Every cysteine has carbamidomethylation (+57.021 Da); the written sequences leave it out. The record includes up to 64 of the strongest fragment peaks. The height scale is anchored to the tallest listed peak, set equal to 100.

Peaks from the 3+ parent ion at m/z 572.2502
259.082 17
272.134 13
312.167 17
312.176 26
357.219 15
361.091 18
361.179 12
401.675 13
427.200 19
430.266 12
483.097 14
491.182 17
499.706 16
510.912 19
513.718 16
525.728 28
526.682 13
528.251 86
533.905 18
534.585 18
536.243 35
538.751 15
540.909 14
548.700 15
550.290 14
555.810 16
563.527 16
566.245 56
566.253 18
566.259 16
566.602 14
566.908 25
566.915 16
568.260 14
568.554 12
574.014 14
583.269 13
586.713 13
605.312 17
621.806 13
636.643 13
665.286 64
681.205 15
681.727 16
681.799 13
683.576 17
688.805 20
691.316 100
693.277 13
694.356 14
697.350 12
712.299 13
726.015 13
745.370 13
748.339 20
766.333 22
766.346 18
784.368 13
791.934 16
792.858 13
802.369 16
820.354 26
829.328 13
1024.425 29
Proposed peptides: {"DRTYETEEYTDHR": "confident"}
Molecular formula: C71H103N21O29 | Calculated monoisotopic mass: 1713.7231 Da | Mass error: +3.3 ppm | Share of listed intensity explained: 42% | Bonds covered: 10 of 12 | Protein match: SDR family oxidoreductase (NEF87_002424, A0ABY6HUL1) | Position in protein: 73-85 | Taxon: Candidatus Lokiarchaeum | Order taken from the database: T3-Y4, H12-R13
Annotated peaks:
* 272.134 = b2
* 312.176 = y2
* 401.675 = y6-H2O(2+)
* 427.200 = y3
* 525.728 = y8(2+)
* 528.251 = y4
* 533.905 = y12(3+)
* 536.243 = b4
* 566.245 = precursor-H2O(3+)
* 665.286 = b5
* 691.316 = y5
* 693.277 = b11-H2O(2+)
* 766.333 = b6
* 820.354 = y6
* 1024.425 = b8

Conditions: Taxonomy: Candidatus Lokiarchaeum ossiferum. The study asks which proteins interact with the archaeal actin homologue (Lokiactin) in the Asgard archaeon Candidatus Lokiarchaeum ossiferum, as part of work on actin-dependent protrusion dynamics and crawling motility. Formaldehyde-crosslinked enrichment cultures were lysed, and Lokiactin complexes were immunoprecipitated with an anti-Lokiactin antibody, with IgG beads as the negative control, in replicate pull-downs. The enzyme used for digestion was trypsin. The data come from timsTOF HT.